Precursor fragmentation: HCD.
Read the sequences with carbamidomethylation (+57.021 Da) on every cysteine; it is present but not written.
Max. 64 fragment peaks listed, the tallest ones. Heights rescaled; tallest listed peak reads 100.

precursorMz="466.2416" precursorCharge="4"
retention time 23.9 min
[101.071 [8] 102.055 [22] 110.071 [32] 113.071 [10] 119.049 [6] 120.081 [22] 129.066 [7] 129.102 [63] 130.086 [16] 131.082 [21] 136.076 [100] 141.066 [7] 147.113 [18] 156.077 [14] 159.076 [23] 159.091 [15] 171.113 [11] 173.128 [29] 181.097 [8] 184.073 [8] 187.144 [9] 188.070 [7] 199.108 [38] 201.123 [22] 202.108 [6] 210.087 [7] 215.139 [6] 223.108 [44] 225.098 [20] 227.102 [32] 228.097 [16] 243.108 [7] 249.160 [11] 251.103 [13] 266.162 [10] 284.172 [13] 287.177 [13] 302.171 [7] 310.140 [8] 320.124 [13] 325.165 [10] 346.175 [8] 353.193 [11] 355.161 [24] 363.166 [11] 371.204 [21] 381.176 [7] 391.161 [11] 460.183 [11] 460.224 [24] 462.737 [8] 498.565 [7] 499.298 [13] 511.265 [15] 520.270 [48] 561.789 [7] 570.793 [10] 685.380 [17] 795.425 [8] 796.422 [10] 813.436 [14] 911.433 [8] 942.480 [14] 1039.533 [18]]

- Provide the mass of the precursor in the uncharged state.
  Take the m/z, subtract 1.00728, multiply what remains by 4, and you get 1860.937 Da.

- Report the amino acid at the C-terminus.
  Lysine, written K.

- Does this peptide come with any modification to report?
  No, none to report.

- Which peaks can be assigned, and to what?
  y1 +K = 147.113, y2 +H = 284.172, y3 +S = 371.204, y4 +K = 499.298, y5 +W = 685.380, y6 +Q = 813.436, y7 +E = 942.480, y8 +P = 1039.533, y8²⁺ = 520.270, y9²⁺ +T = 570.793, b2 +AS = 159.076, y1-H2O = 129.102, y1-NH3 = 130.086, y2-H2O = 266.162, y3-H2O = 353.193, y6-H2O = 795.425, y7-H2O²⁺ = 462.737, y8-H2O²⁺ = 511.265, y9-H2O²⁺ = 561.789, b2-H2O = 141.066, b3-H2O = 228.097, b4-H2O = 391.161, a2 = 131.082, TP-CO internal = 171.113, LS-CO internal = 173.128, TP-H2O internal = 181.097, LT-CO internal = 187.144, TP internal = 199.108, LS internal = 201.123, LT internal = 215.139, SY-CO internal = 223.108, SH internal = 225.098, PE internal = 227.102, SY internal = 251.103, SLT internal = 302.171, PEQ internal = 355.161, imm. Q = 101.071, imm. E = 102.055, imm. H = 110.071, imm. Y = 136.076, imm. W = 159.091

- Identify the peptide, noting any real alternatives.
  ASSYLSLTPEQWKSHK
Probability correct: 99%
Could also be: nothing close

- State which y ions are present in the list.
  y1, y2, y3, y4, y5, y6, y7, y8 and y9.